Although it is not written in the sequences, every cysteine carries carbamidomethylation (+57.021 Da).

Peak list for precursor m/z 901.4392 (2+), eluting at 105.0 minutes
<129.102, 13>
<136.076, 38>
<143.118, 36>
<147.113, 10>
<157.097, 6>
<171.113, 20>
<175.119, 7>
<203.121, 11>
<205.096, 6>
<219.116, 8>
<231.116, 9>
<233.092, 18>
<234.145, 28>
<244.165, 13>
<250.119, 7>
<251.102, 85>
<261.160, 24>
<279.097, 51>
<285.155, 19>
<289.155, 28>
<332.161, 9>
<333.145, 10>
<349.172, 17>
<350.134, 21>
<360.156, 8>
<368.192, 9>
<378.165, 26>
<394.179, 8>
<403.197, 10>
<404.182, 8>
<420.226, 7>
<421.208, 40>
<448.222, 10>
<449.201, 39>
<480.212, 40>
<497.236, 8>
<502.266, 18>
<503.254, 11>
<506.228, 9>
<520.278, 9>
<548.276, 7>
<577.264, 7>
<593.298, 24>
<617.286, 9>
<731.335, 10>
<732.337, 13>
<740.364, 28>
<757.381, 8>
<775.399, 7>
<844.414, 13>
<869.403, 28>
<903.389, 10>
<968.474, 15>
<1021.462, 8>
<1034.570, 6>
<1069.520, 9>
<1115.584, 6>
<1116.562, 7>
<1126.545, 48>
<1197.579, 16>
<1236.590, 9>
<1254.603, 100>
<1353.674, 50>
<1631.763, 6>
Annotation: 147.11 is y_1, 234.15 is y_2, 349.17 is y_3, 480.21 is y_4, 593.30 is y_5, 740.36 is y_6, 869.40 is y_7, 968.47 is y_8, 1069.52 is y_9, 1126.55 is y_10, 1197.58 is y_11, 1254.60 is y_12, 1353.67 is y_13, 1631.76 is y_15, 171.11 is b_2, 449.20 is b_4, 548.28 is b_5, 129.10 is y_1-H2O, 1236.59 is y_12-H2O, 143.12 is a_2, 421.21 is a_4, 520.28 is a_5, 157.10 is VG internal, 251.10 is N(deam)Y-CO internal, 261.16 is FI internal, 279.10 is N(deam)Y internal, 285.16 is VGAG internal, 360.16 is IMD internal, 378.17 is VN(deam)Y internal, 136.08 is immonium Y
Best candidate: AVN(deam)YVGAGTVEFIMDSK (prob. 99%)
Elemental formula: C80H124N18O27S; Calculated monoisotopic mass: 1800.8604 Da; Precursor error: +1.9 ppm; Intensity explained: 71%; Cleavages seen: 14 of 16; Protein: Methylcrotonoyl-CoA carboxylase subunit alpha, mitochondrial (MCCC1, Q96RQ3); Residues: 312-328; Order not fixed by the main ion series: A1-V2, N3-Y4

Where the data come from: Material from Homo sapiens was analysed. Proteolysis was carried out with trypsin. Fragmentation type: HCD.